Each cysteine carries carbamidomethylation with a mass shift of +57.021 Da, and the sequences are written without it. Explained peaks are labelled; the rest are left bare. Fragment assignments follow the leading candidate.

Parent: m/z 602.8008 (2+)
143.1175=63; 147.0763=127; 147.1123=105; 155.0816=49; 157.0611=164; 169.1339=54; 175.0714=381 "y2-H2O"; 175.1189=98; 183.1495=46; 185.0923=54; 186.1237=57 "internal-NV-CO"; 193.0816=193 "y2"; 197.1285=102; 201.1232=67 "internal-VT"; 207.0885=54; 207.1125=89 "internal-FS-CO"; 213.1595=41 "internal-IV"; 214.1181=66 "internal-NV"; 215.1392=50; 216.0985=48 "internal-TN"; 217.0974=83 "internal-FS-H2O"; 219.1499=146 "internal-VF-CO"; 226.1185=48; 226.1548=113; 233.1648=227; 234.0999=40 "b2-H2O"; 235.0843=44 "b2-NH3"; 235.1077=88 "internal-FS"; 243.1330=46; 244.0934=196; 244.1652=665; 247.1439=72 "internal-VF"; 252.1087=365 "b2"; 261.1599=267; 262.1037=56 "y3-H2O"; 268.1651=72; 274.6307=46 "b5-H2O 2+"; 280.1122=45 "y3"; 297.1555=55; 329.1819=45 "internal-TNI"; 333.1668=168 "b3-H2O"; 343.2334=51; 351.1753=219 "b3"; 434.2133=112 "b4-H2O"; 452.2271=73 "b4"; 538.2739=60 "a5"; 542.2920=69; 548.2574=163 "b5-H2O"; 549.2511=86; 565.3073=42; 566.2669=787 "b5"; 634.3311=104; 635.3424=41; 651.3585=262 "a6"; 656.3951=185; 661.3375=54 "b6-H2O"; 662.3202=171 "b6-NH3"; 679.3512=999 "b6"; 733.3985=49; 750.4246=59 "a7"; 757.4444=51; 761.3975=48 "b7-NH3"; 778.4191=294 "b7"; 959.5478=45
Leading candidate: HNVTNIVFSSS - 99%
PTMs: none | Molecular formula: C52H81N15O18 | Monoisotopic mass: 1203.5884 Da | Precursor error: -1.1 ppm | Intensity explained: 62% | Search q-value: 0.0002 | Source protein: UDP-glucose 4-epimerase (MMYC01_205873, A0A175W562) | Location: 118-128 | Organism: Madurella mycetomatis | Order not shown by the fragments: H1-N2

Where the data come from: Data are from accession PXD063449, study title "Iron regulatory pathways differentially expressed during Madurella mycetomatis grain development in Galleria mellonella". This sample is of Madurella mycetomatis origin. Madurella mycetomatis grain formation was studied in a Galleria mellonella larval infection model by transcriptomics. Experimental condition: strain: MM55; material: mycelia; treatment: iron limitation; time: 7 days; medium: iron-deplete yeast nitrogen base with glucose and glutamine, pH 6.5; extract: SDS lysate, FASP tryptic digest. The digest was prepared with trypsin. Tandem mass spectra were obtained on Q Exactive by means of HCD fragmentation.